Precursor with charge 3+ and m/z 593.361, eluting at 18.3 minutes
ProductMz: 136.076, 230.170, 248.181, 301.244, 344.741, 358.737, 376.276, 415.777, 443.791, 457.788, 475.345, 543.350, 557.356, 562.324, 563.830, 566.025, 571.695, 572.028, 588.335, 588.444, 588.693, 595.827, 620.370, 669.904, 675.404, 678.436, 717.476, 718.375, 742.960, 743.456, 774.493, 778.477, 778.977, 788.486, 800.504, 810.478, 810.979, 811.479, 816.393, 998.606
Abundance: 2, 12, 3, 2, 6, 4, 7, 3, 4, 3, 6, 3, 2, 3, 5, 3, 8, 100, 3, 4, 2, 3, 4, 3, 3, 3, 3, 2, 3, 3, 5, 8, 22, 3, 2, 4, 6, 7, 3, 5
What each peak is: y(1) = 376.276, y(2) = 475.345, y(4) = 717.476, b(2)²⁺ = 358.737, b(4)²⁺ = 457.788, b(6)²⁺ = 595.827, y(5)-CH4SO = 800.504, y(7)-CH4SO = 998.606, precursor-CH4SO³⁺ = 572.028, cleaved tag = 230.170
Call: [+229.1629]-EK[+229.1629]PTM[+15.9949]ELVK[+229.1629]
Match probability: 90%
Lower-ranked matches: -
Modified residues: a TMT 6/10/11-plex tag on the N-terminus, a TMT 6/10/11-plex tag on K2, oxidation on M5 and a TMT 6/10/11-plex tag on K9 | Molecular formula: C71[13C]12H143N14[15N]3O22S | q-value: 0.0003 | Neutral mass: 1777.061 Da | Residues the ladder does not order: E1-K2, P3-T4

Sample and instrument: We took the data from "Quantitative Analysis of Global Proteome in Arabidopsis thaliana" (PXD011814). The sample was taken from Arabidopsis thaliana. Digested with trypsin. Instrument: Q Exactive (fragmentation by HCD).